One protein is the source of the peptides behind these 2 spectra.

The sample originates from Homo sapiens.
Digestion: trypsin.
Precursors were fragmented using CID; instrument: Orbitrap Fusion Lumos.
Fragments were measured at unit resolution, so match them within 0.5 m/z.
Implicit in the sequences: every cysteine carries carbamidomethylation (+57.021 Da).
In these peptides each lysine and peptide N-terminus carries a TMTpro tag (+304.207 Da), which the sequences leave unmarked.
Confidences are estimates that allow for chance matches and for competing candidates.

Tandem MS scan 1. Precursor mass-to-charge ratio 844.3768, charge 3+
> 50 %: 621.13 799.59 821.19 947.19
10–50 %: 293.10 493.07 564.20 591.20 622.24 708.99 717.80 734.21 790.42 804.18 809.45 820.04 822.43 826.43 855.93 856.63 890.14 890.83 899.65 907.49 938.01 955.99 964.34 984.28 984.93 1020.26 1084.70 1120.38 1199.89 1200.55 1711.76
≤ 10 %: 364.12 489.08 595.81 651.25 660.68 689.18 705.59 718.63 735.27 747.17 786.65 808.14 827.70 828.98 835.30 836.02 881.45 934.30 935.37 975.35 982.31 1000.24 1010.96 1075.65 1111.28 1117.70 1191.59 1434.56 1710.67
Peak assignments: y2 at 293.10; y3 at 364.12; y4 at 493.07; y5 at 564.20; y6 at 621.13; y7 at 734.21; y8 at 821.19; y9 at 934.30; y16 at 1711.76; b4 at 591.20; b8 at 907.49; b9 at 964.34; b11++ at 595.81; b12++ at 660.68; b13 at 1434.56; b13++ at 717.80; b14++ at 799.59; b15 at 1710.67; b15++ at 855.93; b16++ at 899.65; b17++ at 955.99; b18++ at 984.93; b19++ at 1020.26; b20++ at 1084.70; b21++ at 1120.38; b22++ at 1199.89; y8-NH3 at 804.18; b12-H2O++ at 651.25; b13-H2O++ at 708.99; b14-H2O++ at 790.42; b17-H2O++ at 947.19; b18-H2O++ at 975.35; b19-H2O++ at 1010.96; b20-H2O++ at 1075.65; y6 M+1 at 622.24; y7 M+1 at 735.27; y9 M+1 at 935.37
Peptide matches:
#1 GTGAGGDSGPEEDYLSLGAEACN - 99%

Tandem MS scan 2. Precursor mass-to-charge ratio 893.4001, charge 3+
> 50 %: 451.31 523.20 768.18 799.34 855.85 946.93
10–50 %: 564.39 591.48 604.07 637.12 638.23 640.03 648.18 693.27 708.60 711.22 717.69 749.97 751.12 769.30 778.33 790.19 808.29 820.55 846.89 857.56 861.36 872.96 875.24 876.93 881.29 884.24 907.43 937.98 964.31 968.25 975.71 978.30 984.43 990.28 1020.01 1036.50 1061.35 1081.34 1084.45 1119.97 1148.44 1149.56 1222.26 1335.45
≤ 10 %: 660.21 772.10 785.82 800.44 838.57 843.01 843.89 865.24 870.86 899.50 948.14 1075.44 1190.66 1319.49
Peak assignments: y5 at 640.03; y6 at 711.22; y7 at 768.18; y8 at 881.29; y9 at 968.25; y10 at 1081.34; b5 at 648.18; b8 at 907.43; b9 at 964.31; b10 at 1061.35; b12 at 1319.49; b12++ at 660.21; b13++ at 717.69; b14++ at 799.34; b15++ at 855.85; b16++ at 899.50; b18++ at 984.43; b19++ at 1020.01; b20++ at 1084.45; b21++ at 1119.97; b15-H2O++ at 846.89; b17-H2O++ at 946.93; y7 M+1 at 769.30
Peptide matches:
#1 GTGAGGDSGPEEDYLSLGAEACNF - 99%

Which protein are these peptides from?
Synaptopodin-2 (SYNPO2, Q9UMS6).

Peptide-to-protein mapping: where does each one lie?
GTGAGGDSGPEEDYLSLGAEACN (722-744), GTGAGGDSGPEEDYLSLGAEACNF (722-745).

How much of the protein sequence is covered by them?
They account for 24 of the protein's 1093 residues (2%).